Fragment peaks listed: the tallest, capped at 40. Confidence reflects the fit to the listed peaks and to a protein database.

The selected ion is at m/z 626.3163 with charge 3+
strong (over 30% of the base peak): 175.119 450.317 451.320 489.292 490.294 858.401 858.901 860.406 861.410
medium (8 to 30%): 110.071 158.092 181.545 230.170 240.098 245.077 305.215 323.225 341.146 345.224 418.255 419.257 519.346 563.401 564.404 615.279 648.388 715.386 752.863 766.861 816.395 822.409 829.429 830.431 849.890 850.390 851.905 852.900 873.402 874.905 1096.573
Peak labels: y1+ (175.119), y3+ (345.224), y7+ (822.409), y10++ (615.279), b2+ (519.346), b3+ (648.388), y1-NH3+ (158.092), intact tag (305.215)
Likeliest peptide: (tmtpro)-TLEQQENFSEVAR with a sodium ion in place of a proton (+21.982 Da) (unlocalised) [tentative]

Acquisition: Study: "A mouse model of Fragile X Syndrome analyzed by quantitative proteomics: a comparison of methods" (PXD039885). This one is from Mus musculus. Cryopulverized cerebellum lysed by sonication, DTT/CAA, SP3 cleanup and on-bead Trypsin/LysC digestion; TMTpro labeling and high pH reverse phase fractionation; EASY-nLC 1200, 50 cm EASY-Spray column, Orbitrap Eclipse with MS2, SPS-MS3 or RTS-MS3 acquisition. Sample conditions: material: cerebellum; tmt mix: wild type and Fmr1 knockout. Enzyme: trypsin. The mass spectrometer used was Orbitrap Eclipse, with HCD as the fragmentation method.